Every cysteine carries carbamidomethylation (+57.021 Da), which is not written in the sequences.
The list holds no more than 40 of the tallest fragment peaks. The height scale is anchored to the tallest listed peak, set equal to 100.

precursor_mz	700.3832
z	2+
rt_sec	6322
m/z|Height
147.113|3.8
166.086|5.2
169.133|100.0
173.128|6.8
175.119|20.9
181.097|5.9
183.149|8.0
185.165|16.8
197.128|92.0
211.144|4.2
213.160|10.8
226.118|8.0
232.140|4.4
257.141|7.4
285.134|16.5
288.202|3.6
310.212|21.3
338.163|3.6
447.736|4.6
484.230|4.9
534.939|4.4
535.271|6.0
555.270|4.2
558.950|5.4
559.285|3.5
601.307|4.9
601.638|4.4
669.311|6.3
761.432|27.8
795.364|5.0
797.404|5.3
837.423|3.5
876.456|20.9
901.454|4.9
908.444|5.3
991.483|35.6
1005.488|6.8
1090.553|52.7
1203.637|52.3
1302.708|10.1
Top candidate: PVIVDDSWTVLR, 0.99
Elemental formula: C64H102N16O19
Bonds covered: 8 of 11
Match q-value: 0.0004
Organism: Cupriavidus metallidurans
Measured neutral mass: 1398.752 Da
Residues whose order the peaks leave open: S7-V10
Explained peaks: 169.133 is a(2)+, 175.119 is y(1)+, 185.165 is int(VI-CO), 197.128 is b(2)+, 213.160 is int(VI), 288.202 is y(2)+, 310.212 is b(3)+, 761.432 is y(6)+, 876.456 is y(7)+, 991.483 is y(8)+, 1090.553 is y(9)+, 1203.637 is y(10)+, 1302.708 is y(11)+

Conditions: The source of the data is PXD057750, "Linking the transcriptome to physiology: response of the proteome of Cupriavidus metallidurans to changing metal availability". The material is from Cupriavidus metallidurans CH34. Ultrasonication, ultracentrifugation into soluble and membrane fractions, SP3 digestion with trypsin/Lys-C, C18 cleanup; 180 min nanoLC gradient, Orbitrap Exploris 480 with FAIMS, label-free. The sample: medium: Tris-buffered mineral salt medium with sodium gluconate. enzyme=trypsin. These are HCD spectra acquired on Orbitrap Exploris 480.